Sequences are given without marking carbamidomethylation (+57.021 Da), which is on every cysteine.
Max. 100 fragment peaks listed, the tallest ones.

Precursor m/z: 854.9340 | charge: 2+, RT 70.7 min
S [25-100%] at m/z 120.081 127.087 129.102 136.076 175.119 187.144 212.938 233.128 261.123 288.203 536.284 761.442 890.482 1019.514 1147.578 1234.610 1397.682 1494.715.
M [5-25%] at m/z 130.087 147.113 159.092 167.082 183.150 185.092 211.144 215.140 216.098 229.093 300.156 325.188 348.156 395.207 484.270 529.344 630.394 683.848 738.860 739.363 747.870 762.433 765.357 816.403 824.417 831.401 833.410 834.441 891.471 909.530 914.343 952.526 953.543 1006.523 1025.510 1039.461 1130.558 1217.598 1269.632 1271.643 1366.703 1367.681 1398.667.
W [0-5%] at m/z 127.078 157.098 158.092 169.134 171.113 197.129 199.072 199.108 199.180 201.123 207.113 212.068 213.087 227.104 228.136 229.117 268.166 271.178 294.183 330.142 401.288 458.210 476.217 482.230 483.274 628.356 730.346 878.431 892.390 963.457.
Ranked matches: {"TLPYSQEEMTQILR": 0.99}
Modified residues: none; Chemical formula: C74H121N19O25S; Calculated monoisotopic mass: 1707.8502 Da; Precursor error: +1.9 ppm; Share of listed intensity explained: 57%; Backbone bonds with an ion: 12 of 13; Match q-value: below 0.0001; Protein's organism: Dreissena polymorpha; Residues whose order the peaks leave open: T1-L2
Matched peaks:
  136.076 imm(Y)
  158.092 y1-NH3
  175.119 y1
  183.150 internal LP-CO
  187.144 a2
  197.129 b2-H2O
  211.144 internal LP
  215.140 b2
  216.098 internal SQ
  233.128 internal PY-CO
  261.123 internal PY
  271.178 y2-NH3
  288.203 y2
  294.183 b3-H2O
  330.142 internal PYS-H2O
  348.156 internal PYS
  401.288 y3
  476.217 internal PYSQ
  529.344 y4
  630.394 y5
  738.860 y12-H2O²⁺
  739.363 y12-NH3²⁺
  747.870 y12²⁺
  761.442 y6
  890.482 y7
  1019.514 y8
  1130.558 y9-NH3
  1147.578 y9
  1217.598 y10-NH3
  1234.610 y10
  1397.682 y11
  1494.715 y12

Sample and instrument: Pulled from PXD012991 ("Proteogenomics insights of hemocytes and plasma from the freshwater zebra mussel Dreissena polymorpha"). The origin of the sample is Dreissena polymorpha. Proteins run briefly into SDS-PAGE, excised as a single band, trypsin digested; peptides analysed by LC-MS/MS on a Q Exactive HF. Protein cleavage by trypsin.